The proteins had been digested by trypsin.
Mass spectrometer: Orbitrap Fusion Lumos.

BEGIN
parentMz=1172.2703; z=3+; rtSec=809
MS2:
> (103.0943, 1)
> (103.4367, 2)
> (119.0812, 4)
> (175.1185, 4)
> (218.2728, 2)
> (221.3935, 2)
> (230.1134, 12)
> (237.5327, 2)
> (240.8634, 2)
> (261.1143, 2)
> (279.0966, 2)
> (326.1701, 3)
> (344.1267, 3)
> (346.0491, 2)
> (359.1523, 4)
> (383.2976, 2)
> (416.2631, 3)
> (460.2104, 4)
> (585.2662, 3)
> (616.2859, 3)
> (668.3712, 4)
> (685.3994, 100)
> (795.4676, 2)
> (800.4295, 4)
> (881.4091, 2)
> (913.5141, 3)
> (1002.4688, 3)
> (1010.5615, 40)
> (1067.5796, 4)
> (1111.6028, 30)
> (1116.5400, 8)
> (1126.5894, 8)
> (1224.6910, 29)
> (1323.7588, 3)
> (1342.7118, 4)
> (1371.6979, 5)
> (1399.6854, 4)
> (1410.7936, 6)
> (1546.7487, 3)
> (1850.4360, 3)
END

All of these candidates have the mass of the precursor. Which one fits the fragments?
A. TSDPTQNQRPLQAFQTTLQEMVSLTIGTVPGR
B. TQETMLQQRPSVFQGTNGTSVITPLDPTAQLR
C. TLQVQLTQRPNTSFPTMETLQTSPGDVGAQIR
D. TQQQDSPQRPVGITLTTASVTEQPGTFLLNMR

B
How many b and y ions match? 1 for A, 17 for B, 2 for C and 2 for D.

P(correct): 0.99
Assignments: 175.1185 = y1, 416.2631 = y3, 685.3994 = y6, 800.4295 = y7, 913.5141 = y8, 1010.5615 = y9, 1111.6028 = y10, 1224.6910 = y11, 1323.7588 = y12, 1410.7936 = y13, 230.1134 = b2, 359.1523 = b3, 460.2104 = b4, 1116.5400 = b9, 1399.6854 = b12, 1546.7487 = b13, 1002.4688 = b18^2, 668.3712 = y6-NH3, 1371.6979 = a12, 326.1701 = internal PLD